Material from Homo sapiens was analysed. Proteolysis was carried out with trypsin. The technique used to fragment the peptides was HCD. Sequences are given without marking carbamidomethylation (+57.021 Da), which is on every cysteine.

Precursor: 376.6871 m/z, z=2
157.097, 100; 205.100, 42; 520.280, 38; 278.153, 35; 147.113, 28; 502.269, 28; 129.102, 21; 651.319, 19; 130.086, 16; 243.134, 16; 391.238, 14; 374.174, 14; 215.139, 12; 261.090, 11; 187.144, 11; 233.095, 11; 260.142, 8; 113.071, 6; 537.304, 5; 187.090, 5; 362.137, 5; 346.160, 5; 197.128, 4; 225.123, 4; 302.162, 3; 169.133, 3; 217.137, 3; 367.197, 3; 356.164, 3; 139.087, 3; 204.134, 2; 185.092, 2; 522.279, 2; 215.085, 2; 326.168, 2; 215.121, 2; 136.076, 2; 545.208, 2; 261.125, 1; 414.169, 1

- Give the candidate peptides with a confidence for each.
  TMELMK
How sure: 0.99
Other possibilities: nothing close

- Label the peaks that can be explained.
    205.100 a2
  520.280 y4
  278.153 y2
  147.113 y1
  502.269 y4-H2O
  129.102 y1-H2O
  651.319 y5
  130.086 y1-NH3
  243.134 EL internal
  391.238 y3
  374.174 MEL internal
  215.139 EL-CO internal
  261.090 ME internal
  233.095 b2
  260.142 y2-H2O
  362.137 b3
  225.123 EL-H2O internal
  356.164 MEL-H2O internal
  215.085 b2-H2O
  261.125 y2-NH3

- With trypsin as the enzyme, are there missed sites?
  None were missed.